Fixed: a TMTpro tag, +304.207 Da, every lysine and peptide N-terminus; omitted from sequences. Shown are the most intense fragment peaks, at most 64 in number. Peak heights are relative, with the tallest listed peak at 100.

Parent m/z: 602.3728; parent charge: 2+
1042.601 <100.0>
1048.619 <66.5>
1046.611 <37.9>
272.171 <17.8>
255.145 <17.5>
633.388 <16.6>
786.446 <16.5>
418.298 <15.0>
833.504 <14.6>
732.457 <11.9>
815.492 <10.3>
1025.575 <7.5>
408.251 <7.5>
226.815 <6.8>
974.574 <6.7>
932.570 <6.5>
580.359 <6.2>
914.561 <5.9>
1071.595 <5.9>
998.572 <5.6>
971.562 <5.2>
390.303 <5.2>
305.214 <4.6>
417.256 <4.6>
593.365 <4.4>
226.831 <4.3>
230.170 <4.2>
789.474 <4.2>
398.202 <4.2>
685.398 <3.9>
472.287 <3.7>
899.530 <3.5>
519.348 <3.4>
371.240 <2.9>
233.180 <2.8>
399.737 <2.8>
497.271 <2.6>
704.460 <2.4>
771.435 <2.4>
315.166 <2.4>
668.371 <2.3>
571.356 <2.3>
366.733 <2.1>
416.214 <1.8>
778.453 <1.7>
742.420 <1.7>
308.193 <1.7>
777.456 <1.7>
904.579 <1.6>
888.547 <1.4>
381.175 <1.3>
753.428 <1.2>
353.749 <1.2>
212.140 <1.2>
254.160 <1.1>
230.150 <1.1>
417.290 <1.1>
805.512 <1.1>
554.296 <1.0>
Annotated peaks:
- y2, 272.171
- y2-NH3, 255.145
- b3, 633.388
- y7, 786.446
- b1, 418.298
- b5, 833.504
- b4, 732.457
- b5-H2O, 815.492
- b6, 932.570
- b6-H2O, 914.561
- a1, 390.303
- whole tag, 305.214
- prec-H2O 2+, 593.365
- y6, 685.398
- y4, 472.287
- b2, 519.348
- y3, 371.240
- a4, 704.460
- int TNV, 315.166
- y6-NH3, 668.371
- y5, 571.356
- int TNVT, 416.214
- a6, 904.579
- y2-H2O, 254.160
- a5, 805.512
Peptide: ITNVTVPR [firm]
PTMs: only the fixed ones | Chemical formula: C47[13C]7H95N13[15N]2O15 | Monoisotopic mass: 1202.7308 Da | Explained intensity: 36% | Bonds covered: 6 of 7 | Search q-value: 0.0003 | Taxon: Bdellovibrio bacteriovorus | Observed mass: 1202.731 Da | Order not fixed by the main ion series: P7-R8

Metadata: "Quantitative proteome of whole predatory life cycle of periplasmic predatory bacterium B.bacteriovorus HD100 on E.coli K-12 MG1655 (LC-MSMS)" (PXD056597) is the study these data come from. In terms of species, the sample is from Bdellovibrio bacteriovorus HD100. The sample: strain: HD100 and K-12 MG1655; material: cell pellet; genotype: wild type; medium: Ca/HEPES buffer. Protein cleavage by trypsin. Instrument: Orbitrap Fusion Lumos.